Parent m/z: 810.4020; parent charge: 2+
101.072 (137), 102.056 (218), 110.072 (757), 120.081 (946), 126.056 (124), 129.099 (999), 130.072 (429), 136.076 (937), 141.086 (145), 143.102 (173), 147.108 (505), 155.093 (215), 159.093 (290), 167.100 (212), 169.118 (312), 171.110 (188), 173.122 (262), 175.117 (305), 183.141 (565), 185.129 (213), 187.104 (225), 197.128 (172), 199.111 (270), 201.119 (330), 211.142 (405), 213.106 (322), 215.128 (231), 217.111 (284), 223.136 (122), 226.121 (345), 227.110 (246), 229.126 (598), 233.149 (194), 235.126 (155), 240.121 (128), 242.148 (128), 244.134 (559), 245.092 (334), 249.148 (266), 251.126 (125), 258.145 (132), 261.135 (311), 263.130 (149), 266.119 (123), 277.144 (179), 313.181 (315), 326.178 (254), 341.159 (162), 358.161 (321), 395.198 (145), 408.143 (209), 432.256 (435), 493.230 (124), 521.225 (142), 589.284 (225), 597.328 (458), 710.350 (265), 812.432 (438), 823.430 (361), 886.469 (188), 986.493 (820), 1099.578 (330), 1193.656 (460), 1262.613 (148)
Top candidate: IDEYIYLYDGSIR
How sure: 99%
Molecular formula: C75H110N16O24 | Mass error: +1.0 ppm | Matched intensity: 21% | Cleavages seen: 7 of 12 | From protein: Pyruvate kinase (pyk, A0A3X8Y6M6) | Residues: 122-134 | Organism: Campylobacter jejuni | Residues whose order the peaks leave open: I1-E3, Y8-D9, G10-I12
Identified fragments:
m/z 102.06: imm. E
m/z 136.08: imm. Y
m/z 175.12: y1
m/z 358.16: b3
m/z 432.26: y4
m/z 493.23: a4
m/z 521.23: b4
m/z 710.35: y6
m/z 823.43: y7
m/z 986.49: y8
m/z 1099.58: y9

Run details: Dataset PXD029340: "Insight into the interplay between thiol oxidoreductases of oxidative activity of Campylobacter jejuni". The sample comes from Campylobacter jejuni subsp. jejuni 81116. The sample: strain: 81116; genome: CP000814; material: cells; extract: periplasmic proteins (osmotic shock, TCA precipitation); medium: BHI with 5% fetal bovine serum; time: 16-18 h; setting: microaerobic, 37 °C. The digest was prepared with trypsin. Instrument for these spectra: Q Exactive.